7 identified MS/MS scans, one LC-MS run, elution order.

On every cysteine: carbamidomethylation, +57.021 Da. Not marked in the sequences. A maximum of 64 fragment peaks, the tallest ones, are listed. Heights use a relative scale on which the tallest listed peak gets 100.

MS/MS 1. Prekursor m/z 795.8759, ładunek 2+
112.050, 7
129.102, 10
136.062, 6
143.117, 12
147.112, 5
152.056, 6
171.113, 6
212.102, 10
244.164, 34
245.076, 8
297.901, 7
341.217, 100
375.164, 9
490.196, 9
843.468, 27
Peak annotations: 129.102 is y1-18, 143.117 is a2, 147.112 is y1, 171.113 is b2, 212.102 is int(PN), 244.164 is y2, 245.076 is int(DE), 341.217 is y3, 375.164 is int(PNY), 843.468 is y7
Candidate sequences:
1. AVDEM(+15.99)ADPNYKPPK (confidence 0.90)
Modifications: oxidation on M5 | Share of listed intensity explained: 86% | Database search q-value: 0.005 | Measured neutral mass: 1589.737 Da | Residues whose order the peaks leave open: A1-V2, D3-D7, P8-K11

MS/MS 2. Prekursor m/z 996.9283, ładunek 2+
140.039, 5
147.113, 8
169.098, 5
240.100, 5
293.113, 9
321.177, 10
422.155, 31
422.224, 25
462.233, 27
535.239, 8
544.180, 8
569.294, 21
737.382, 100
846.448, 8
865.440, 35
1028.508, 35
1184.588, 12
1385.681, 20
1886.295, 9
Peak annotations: 147.113 is y1, 169.098 is int(AP), 321.177 is y3, 422.224 is y4, 544.180 is b6-64, 569.294 is y5, 737.382 is y7, 865.440 is y9, 1028.508 is y10, 1184.588 is y12, 1385.681 is y14
Candidate sequences:
1. GCDM(+15.99)GASNGVYGAPAFTSSK (confidence 0.90)
Modifications: oxidation on M4 | Share of listed intensity explained: 73% | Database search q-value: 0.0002 | Measured neutral mass: 1991.842 Da | Residues whose order the peaks leave open: G1-A6, S7-N8, G9-V10, G12-A13, P14-A15

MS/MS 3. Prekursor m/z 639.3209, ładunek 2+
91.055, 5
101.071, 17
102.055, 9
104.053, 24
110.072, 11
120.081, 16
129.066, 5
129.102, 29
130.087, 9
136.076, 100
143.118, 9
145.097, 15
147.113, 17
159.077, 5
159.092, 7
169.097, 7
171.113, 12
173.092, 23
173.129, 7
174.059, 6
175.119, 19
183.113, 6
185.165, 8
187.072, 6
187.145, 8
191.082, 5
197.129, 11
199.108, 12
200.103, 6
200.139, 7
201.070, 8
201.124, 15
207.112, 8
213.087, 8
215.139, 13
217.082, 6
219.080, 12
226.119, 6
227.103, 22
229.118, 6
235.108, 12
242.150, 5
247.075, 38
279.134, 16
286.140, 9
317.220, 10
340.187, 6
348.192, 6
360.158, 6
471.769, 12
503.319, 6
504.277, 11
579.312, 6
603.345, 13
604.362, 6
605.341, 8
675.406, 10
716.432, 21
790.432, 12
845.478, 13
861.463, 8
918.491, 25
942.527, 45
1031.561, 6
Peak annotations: 104.053 is immonium M, 129.102 is y1-18, 130.087 is y1-17, 147.113 is y1, 219.080 is a2, 242.150 is int(LGA), 247.075 is b2, 286.140 is int(DLG), 317.220 is y3, 360.158 is b3, 503.319 is y5, 604.362 is y6, 675.406 is y7, 790.432 is y8, 861.463 is y9, 918.491 is y10, 1031.561 is y11
Candidate sequences:
1. MDLGADATSVGLK (confidence 0.90)
Modifications: none | Share of listed intensity explained: 28% | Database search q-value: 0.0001 | Measured neutral mass: 1276.627 Da | Residues whose order the peaks leave open: M1-D2, S9-V10, G11-L12

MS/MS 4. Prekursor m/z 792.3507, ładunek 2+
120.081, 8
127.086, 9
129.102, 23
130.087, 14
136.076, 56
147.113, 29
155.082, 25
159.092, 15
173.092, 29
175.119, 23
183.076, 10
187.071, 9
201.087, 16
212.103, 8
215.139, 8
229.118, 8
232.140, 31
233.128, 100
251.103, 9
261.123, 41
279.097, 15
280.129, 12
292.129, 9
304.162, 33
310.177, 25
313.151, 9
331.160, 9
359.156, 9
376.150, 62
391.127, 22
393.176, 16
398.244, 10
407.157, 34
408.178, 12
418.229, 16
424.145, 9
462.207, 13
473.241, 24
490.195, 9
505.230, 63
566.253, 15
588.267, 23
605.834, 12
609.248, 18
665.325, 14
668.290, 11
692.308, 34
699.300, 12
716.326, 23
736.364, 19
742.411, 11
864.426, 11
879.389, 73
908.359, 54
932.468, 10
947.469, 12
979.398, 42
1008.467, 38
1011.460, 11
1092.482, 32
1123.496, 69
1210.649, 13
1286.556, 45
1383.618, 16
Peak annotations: 120.081 is immonium F, 175.119 is y1, 187.071 is b2, 304.162 is y2, 566.253 is y4, 665.325 is y5, 736.364 is y6, 864.426 is y7, 1011.460 is y8
Candidate sequences:
1. EGEGSLM(+15.99)QAVFDER (confidence 0.90)
Modifications: oxidation on M7 | Share of listed intensity explained: 10% | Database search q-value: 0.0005 | Measured neutral mass: 1582.687 Da | Residues whose order the peaks leave open: E1-G2, E3-L6, F11-D12

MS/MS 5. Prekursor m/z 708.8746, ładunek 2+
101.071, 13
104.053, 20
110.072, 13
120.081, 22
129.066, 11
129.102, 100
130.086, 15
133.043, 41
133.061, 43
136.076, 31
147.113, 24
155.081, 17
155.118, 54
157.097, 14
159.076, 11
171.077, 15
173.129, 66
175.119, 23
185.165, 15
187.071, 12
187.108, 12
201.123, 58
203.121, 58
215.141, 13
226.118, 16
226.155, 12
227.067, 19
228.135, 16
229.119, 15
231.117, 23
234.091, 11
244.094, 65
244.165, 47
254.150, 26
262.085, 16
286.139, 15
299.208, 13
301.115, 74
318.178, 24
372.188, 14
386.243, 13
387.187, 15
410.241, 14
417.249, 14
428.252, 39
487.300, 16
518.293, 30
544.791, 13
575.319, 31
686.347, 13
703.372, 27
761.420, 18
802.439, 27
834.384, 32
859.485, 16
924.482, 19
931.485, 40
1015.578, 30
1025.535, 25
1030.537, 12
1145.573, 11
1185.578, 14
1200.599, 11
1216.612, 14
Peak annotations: 101.071 is immonium Q, 173.129 is a2, 175.119 is y1, 201.123 is b2, 244.165 is a3, 254.150 is b3-18, 286.139 is int(ADV), 387.187 is b4, 487.300 is y4, 686.347 is y6-17, 703.372 is y6, 802.439 is y7, 931.485 is y8, 1145.573 is y10, 1216.612 is y11
Candidate sequences:
1. SLADVEVTDIAQR (confidence 0.99)
Modifications: none | Share of listed intensity explained: 26% | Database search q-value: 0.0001 | Measured neutral mass: 1415.735 Da | Residues whose order the peaks leave open: S1-L2, T8-D9, I10-Q12
Further peaks fit a co-eluting peptide: VMCTYSVFPSPK, charge 2, m/z 708.34; its peaks: 147.113 is y1, 231.117 is b2, 428.252 is y4, 575.319 is y5, 761.420 is y7, 924.482 is y8, 1025.535 is y9

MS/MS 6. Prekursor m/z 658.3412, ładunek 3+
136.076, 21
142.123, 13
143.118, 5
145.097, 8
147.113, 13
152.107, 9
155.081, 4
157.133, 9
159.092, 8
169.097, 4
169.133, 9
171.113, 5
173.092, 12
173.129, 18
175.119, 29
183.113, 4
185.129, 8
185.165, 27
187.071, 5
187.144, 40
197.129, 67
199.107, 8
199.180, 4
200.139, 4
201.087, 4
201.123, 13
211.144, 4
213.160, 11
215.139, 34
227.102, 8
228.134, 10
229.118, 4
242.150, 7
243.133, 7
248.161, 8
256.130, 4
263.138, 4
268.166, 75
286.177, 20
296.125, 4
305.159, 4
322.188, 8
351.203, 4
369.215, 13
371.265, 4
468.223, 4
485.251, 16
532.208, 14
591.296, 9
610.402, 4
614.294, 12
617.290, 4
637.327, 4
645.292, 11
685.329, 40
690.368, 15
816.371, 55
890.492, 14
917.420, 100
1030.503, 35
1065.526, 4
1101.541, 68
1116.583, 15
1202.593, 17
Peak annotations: 147.113 is y1, 185.165 is a2, 213.160 is b2, 248.161 is y2, 591.296 is y5, 690.368 is y6, 890.492 is y8, 1065.526 is b10-18, 1116.583 is y10
Candidate sequences:
1. VLPASM(+15.99)ELPESIVDEVTK (confidence 0.90)
Modifications: oxidation on M6 | Share of listed intensity explained: 11% | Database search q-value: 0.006 | Measured neutral mass: 1972.002 Da | Residues whose order the peaks leave open: V1-L2, P3-L8, P9-E10, S11-I12, D14-V16

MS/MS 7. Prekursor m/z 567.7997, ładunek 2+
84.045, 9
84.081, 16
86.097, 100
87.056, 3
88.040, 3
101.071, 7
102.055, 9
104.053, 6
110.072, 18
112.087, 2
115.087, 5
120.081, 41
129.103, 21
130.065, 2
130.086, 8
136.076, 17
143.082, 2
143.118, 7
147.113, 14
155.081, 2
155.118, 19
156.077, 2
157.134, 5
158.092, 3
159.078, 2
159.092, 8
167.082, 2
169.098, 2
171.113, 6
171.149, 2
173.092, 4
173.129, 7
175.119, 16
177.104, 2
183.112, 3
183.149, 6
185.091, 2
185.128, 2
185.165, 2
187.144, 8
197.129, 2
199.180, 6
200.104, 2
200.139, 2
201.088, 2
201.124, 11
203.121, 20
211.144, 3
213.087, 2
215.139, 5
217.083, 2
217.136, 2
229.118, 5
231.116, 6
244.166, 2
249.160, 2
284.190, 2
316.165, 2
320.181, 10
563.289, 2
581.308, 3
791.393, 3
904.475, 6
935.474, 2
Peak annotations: 84.081 is immonium K-17, 86.097 is immonium L/I, 88.040 is immonium D, 104.053 is immonium M, 129.103 is y1-18, 130.086 is y1-17, 147.113 is y1, 203.121 is a2, 231.116 is b2, 563.289 is y5, 791.393 is y7, 904.475 is y8
Candidate sequences:
1. VMLDIGDMLK (confidence 0.90)
Modifications: none | Share of listed intensity explained: 41% | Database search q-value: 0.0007 | Measured neutral mass: 1133.585 Da | Residues whose order the peaks leave open: V1-M2, D4-I5, G6-L9

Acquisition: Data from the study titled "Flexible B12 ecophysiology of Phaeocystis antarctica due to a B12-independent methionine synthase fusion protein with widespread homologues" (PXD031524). Origin (species): Phaeocystis antarctica. Digested with trypsin. The mass spectrometer used for acquisition was Q Exactive.